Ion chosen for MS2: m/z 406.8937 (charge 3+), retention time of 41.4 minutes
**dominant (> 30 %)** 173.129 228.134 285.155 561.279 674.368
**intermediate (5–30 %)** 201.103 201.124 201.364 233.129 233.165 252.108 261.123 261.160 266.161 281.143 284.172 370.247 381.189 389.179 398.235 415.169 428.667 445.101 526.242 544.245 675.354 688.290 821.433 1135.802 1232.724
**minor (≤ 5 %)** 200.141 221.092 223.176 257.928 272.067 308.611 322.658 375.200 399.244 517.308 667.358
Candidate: [Carbamidomethyl]-IGGLFIYNHK [75%]
Neutral mass: 1217.659 Da
Fragment ions:
y4+: 561.28
b3+: 285.16
b2+: 228.13
y5+: 674.37
y2+: 284.17
y6+: 821.43
b4+: 398.24
a4+: 370.25
internal LF-CO: 233.17
y2-H2O+: 266.16
y4-NH3+: 544.25
internal LF: 261.16
internal NH: 252.11
y3-NH3+: 381.19
y4++: 281.14
internal GGLF: 375.20
a2+: 200.14

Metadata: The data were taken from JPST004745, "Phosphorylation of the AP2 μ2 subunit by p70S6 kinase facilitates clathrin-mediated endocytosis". Organism: Rattus rattus. Sample conditions: treatment: p70S6 kinase inhibitor. Protease for the digest: trypsin. Fragmentation was carried out by HCD, with LTQ Orbitrap Elite as the instrument.